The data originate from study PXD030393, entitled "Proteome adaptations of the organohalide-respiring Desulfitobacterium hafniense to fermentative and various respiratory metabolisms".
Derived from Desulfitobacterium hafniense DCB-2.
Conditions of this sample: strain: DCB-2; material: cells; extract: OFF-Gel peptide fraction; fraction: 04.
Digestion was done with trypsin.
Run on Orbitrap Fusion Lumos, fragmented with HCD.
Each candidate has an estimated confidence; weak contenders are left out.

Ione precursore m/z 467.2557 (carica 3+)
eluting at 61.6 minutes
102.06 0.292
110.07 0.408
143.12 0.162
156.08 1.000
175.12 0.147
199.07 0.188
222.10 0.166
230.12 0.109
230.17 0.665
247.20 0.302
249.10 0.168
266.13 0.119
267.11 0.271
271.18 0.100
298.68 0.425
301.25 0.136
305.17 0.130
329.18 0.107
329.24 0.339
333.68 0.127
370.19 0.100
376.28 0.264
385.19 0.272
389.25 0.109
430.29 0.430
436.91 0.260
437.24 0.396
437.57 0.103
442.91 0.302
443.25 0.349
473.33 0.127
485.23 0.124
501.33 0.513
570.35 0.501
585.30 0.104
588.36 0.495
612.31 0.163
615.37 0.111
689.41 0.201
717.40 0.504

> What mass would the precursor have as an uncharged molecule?
Neutral mass: 1398.745 Da; formula: (m/z − 1.00728) × 3.

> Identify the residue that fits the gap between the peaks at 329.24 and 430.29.
Taking the difference yields 101.05, in agreement with threonine (T), residue mass 101.05.

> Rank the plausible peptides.
[TMT6plex]-VTASEAGGITQH
Chance of being right: 0.99

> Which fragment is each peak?
y1 +H = 156.08 | y3 +TQ = 385.19 | y6 +GGI = 612.31 | b1 +[TMT6plex]-V = 329.24 | b2 +T = 430.29 | b3 +A = 501.33 | b4 +S = 588.36 | b5 +E = 717.40 | y2-H2O = 266.13 | y2-NH3 = 267.11 | b4-H2O = 570.35 | a1 = 301.25 | a3 = 473.33 | a5 = 689.41 | int(TQ) = 230.12 | int(GGIT) = 329.18 | immonium E = 102.06 | immonium H = 110.07 | whole tag = 230.17

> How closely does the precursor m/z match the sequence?
m/z (calc) = 467.2508; error = +10.5 ppm.